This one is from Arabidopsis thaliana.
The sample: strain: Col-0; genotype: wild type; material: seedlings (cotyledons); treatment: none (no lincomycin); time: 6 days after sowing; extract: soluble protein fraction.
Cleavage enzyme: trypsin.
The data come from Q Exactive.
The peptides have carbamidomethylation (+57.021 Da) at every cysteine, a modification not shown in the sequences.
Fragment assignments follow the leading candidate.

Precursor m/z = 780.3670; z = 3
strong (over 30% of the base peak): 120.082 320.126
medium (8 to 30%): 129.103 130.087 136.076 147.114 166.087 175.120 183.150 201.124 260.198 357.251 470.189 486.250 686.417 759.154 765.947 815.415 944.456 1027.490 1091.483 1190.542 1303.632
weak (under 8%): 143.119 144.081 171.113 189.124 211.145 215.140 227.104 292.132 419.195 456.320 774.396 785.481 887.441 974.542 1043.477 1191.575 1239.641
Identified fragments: 147.114 y(1) +K; 486.250 y(4) +HAM; 815.415 y(7) +SLE; 944.456 y(8) +E; 1091.483 y(9) +M(ox); 1190.542 y(10) +V; 1303.632 y(11) +L; 887.441 y(17)^2; 320.126 b(3) +DGF; 419.195 b(4) +V; 129.103 y(1)-18; 130.087 y(1)-17; 1027.490 y(9)-64; 1239.641 y(11)-64; 292.132 a(3); 201.124 internal SL; 120.082 F immonium
Top candidate: DGFVM(ox)GEGAGVLVM(ox)ESLEHAMK [90%]
Chemical formula: C99H159N25O34S3; Monoisotopic mass: 2338.0643 Da; Backbone bonds with an ion: 10 of 21; Residues the ladder does not order: D1-F3, G6-V11, S16-E18, H19-M21